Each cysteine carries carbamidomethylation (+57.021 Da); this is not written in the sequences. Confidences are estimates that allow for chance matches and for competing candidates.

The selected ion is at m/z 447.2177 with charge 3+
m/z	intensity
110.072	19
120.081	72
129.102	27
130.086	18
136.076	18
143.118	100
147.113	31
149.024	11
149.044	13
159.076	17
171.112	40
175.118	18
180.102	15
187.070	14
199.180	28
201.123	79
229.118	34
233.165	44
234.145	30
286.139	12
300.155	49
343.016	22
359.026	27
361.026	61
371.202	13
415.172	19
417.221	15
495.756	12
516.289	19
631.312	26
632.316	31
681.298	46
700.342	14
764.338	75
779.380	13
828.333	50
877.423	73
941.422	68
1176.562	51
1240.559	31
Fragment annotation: 147.113 -> y1 +K | 234.145 -> y2 +S | 371.202 -> y3 +H | 681.298 -> y5 +YM(+15.99) | 828.333 -> y6 +M(+15.99) | 941.422 -> y7 +L | 1240.559 -> y10 +ADL | 171.112 -> b2 +VA | 286.139 -> b3 +D | 129.102 -> y1-H2O | 130.086 -> y1-NH3 | 764.338 -> y6-CH4SO | 877.423 -> y7-CH4SO | 1176.562 -> y10-CH4SO | 143.118 -> a2 | 300.155 -> ADL internal | 110.072 -> H immonium | 136.076 -> Y immonium
Best hit: VADLLM(+15.99)YM(+15.99)HSK, very strong
Modified residues: oxidation on M6 and oxidation on M8
Elemental formula: C58H94N14O18S2
Calculated mass: 1338.6312 Da
Mass error: +0.1 ppm
Cleavages seen: 9 of 10
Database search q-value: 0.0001
Precursor neutral mass: 1338.631 Da
Order not shown by the fragments: Y7-M8

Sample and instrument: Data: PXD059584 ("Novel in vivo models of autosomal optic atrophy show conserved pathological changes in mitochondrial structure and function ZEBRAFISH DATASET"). Source organism: Danio rerio. The study tests how loss of Opa1, the gene behind autosomal optic atrophy, affects mitochondrial proteins in vivo, using zebrafish opa1 crispant larvae. Heads of opa1 crispant and buffer-injected control larvae at about 123 hours post fertilisation were compared by label-free proteomics. Recorded for this sample: material: larval heads. The protein sample was treated with trypsin for digestion. MS used: Q Exactive. Where isotope peaks gave a fragment's charge, it was converted to its singly charged m/z.